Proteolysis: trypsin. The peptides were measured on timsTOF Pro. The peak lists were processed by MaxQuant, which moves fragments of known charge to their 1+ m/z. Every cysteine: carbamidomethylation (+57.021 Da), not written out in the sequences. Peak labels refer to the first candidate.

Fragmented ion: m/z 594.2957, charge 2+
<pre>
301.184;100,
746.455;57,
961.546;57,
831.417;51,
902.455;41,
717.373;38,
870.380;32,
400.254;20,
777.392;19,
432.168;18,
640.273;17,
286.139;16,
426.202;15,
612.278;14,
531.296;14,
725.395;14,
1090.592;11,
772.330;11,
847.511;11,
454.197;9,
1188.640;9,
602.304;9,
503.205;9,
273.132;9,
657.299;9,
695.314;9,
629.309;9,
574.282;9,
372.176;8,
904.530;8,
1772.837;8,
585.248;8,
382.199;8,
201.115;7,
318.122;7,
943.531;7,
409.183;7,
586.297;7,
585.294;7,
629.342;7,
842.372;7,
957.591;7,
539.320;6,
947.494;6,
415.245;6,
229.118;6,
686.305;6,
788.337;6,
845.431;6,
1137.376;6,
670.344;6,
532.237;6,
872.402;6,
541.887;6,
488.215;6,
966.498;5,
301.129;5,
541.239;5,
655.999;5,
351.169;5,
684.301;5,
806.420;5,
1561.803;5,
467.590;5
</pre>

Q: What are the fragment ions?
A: 301.184 [y(3) +PGK], 400.254 [y(4) +V], 531.296 [y(5) +M], 717.373 [y(6) +W], 831.417 [y(7) +N], 902.455 [y(8) +A], 286.139 [b(3) +GDL], 657.299 [b(6) +ANW], 788.337 [b(7) +M], 454.197 [b(5)-NH3], 640.273 [b(6)-NH3], 870.380 [b(8)-NH3], 585.294 [prec-H2O 2+], 229.118 [int. DL], 273.132 [int. NW-CO], 301.129 [int. NW], 432.168 [int. NWM], 503.205 [int. ANWM]

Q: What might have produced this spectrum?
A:
#1 GDLANWMVPGK	very high, 99%

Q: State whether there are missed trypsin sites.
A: No missed sites.

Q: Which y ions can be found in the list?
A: y3, y4, y5, y6, y7 and y8.